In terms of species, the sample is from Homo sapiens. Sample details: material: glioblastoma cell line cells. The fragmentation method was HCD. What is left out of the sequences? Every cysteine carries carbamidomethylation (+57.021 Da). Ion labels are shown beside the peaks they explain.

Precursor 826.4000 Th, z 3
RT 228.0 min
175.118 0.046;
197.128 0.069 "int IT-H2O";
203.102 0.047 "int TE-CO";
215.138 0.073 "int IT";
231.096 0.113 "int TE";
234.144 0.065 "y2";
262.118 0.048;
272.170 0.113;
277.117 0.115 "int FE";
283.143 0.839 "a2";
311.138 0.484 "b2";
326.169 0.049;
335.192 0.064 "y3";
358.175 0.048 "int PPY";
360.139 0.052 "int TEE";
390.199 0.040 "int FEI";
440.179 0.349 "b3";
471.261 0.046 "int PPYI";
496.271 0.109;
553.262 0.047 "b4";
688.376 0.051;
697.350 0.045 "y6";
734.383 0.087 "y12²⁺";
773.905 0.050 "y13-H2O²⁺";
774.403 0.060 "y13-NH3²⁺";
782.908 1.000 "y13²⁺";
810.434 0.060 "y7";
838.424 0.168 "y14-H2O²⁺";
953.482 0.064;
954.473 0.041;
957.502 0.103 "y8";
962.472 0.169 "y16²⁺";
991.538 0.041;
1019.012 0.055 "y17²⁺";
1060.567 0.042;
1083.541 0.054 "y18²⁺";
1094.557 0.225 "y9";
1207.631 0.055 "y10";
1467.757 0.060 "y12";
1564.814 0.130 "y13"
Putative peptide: YFEITEEPPYIHFLNTFTSK via the M+1 peak [90%]
Mods: none
Elemental formula: C119H166N24O34
Theoretical neutral mass: 2475.1998 Da
Share of listed intensity explained: 89%
Protein match: Coronin-1B (CORO1B, Q9BR76)
Protein positions: 294-313
Species: Homo sapiens
Residues the ladder does not order: Y1-F2, T5-E7, P9-Y10, N15-F17, S19-K20